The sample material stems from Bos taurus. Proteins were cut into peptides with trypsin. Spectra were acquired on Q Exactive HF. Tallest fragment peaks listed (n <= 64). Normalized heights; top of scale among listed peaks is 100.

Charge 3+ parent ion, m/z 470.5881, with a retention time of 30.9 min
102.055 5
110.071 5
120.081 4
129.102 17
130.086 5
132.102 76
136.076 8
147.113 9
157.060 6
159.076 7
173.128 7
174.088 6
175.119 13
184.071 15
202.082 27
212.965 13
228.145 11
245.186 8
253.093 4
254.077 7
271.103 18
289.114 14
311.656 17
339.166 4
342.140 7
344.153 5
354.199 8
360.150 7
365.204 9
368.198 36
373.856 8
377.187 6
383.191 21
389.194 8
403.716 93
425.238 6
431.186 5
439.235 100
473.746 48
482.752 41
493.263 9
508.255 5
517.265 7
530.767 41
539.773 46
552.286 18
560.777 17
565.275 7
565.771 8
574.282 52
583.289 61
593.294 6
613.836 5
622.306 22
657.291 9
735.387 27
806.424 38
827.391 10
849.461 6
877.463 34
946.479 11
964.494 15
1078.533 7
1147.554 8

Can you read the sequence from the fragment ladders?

Precursor m/z = 470.5881, charge = 3+, neutral mass = 1408.742 Da.

b ions: N-terminus first, starting mass one proton (1.007):
b2 228.145: +227.138 = a gap that could be A + R, or L/I + N, or Q + V
b3 365.204: +137.059 = H
b4 493.263: +128.059 = Q
b5 622.306: +129.043 = E
b6 735.387: +113.081 = L/I
b7 806.424: +71.037 = A
b8 877.463: +71.039 = A
b9 964.494: +87.031 = S
b10 1078.533: +114.039 = N
MH+ less water exceeds the last b ion by 313.21, corresponding to a gap, left open

Combined: (227.138 Da)HQELAASN(313.21 Da). These steps give only the mass of each gap. Any L could be I.

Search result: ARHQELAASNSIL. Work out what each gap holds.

227.138 = AR (calculated 227.138)
313.21 = SIL (calculated 313.200)
Total: 1408.742 Da calculated, 1408.742 Da from the precursor.

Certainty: 0.99
Fragment ions:
- 102.055: imm(E)
- 110.071: imm(H)
- 132.102: y1
- 159.076: int AS
- 174.088: int SN-28
- 184.071: int SN-18
- 202.082: int SN
- 228.145: b2
- 245.186: y2
- 271.103: int SNS-18
- 289.114: int SNS
- 311.656: b5^2
- 344.153: int AASN
- 360.150: int ASNS
- 365.204: b3
- 368.198: b6^2
- 403.716: b7^2
- 439.235: b8^2
- 473.746: b9-18^2
- 482.752: b9^2
- 493.263: b4
- 530.767: b10-18^2
- 539.773: b10^2
- 574.282: b11-18^2
- 583.289: b11^2
- 622.306: b5
- 735.387: b6
- 806.424: b7
- 877.463: b8
- 946.479: b9-18
- 964.494: b9
- 1078.533: b10
- 1147.554: b11-18